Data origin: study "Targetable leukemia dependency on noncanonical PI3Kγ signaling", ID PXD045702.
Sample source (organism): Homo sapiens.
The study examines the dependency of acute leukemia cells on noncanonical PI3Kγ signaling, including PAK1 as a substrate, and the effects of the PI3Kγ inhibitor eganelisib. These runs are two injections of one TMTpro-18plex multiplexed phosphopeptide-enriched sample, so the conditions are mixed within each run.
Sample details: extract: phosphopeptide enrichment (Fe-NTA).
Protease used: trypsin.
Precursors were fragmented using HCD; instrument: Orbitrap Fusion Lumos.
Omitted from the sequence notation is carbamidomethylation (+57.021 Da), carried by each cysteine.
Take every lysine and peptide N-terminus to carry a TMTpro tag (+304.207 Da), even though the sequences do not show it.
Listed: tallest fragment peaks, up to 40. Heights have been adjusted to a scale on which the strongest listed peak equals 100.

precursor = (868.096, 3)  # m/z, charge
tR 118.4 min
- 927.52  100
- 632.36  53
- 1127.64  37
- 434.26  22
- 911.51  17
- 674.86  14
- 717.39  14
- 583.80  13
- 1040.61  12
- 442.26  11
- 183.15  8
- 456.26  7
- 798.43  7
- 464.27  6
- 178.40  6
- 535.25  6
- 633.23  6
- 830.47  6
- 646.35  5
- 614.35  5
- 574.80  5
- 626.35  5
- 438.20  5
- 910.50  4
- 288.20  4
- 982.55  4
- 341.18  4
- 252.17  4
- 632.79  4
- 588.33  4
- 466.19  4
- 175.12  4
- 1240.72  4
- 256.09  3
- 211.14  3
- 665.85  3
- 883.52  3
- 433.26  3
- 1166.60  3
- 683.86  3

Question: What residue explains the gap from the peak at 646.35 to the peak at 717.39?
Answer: The interval measures 71.04 and matches alanine (A), residue mass 71.04.

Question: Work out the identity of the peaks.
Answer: 175.12 y1 +R | 288.20 y2 +L | 646.35 y5 +TQE | 717.39 y6 +A | 830.47 y7 +I | 927.52 y8 +P | 464.27 y8++ | 1040.61 y9 +L | 1127.64 y10 +S | 1240.72 y11 +I | 434.26 b1 +E | 632.36 b3 +PT | 910.50 y8-NH3 | 614.35 b3-H2O | 798.43 b5-H3PO4 | 911.51 b6-H3PO4 | 982.55 b7-H3PO4 | 183.15 int LP-CO | 211.14 int LP

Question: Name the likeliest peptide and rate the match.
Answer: EPTPS[+79.9663]IAS[+79.9663]DISLPIATQELR
Confidence: 95%

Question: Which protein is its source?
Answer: Extended synaptotagmin-2 (ESYT2, A0FGR8), residues 751 to 770.

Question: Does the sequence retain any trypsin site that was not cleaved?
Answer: Missed sites: 0.

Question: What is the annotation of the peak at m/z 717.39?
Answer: The identity of the m/z 717.39 peak is y6: the last 6 residues (ATQELR), charge 1+.